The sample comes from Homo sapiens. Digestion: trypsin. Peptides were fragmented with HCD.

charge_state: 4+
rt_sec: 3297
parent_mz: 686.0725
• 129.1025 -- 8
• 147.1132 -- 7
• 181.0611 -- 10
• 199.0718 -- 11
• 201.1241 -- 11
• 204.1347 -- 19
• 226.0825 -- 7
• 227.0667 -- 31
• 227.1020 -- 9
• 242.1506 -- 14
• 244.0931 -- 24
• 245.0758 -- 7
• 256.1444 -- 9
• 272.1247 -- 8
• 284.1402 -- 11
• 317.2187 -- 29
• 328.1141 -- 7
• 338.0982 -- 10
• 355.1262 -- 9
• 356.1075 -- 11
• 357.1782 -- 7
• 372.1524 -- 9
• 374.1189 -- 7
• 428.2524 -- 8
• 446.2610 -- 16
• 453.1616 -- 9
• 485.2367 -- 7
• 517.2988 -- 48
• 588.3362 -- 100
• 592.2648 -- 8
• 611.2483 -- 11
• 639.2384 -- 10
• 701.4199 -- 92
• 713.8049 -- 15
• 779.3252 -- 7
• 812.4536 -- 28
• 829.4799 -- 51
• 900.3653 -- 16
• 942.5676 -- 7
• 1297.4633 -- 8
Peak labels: 147.1132 is y1 | 204.1347 is y2 | 317.2187 is y3 | 446.2610 is y4 | 517.2988 is y5 | 588.3362 is y6 | 701.4199 is y7 | 829.4799 is y8 | 942.5676 is y9 | 245.0758 is b2 | 374.1189 is b3 | 900.3653 is b14^2+ | 129.1025 is y1-H2O | 428.2524 is y4-H2O | 812.4536 is y8-NH3 | 227.0667 is b2-H2O | 356.1075 is b3-H2O | 453.1616 is b4-H2O | 639.2384 is b5-H2O | 227.1020 is int EP | 242.1506 is int LQ | 244.0931 is int QD | 256.1444 is int PW-CO | 272.1247 is int AAE | 284.1402 is int PW | 357.1782 is int QDL | 372.1524 is int QQD | 485.2367 is int QDLQ
Candidate sequences:
  EDEPWYDHQDLQQDLQLAAELGK	firm, 99%
Molecular formula: C120H177N31O43
Bond coverage: 11 of 22
Organism: Homo sapiens
Neutral mass: 2740.261 Da
Order not fixed by the main ion series: E1-D2, P4-D14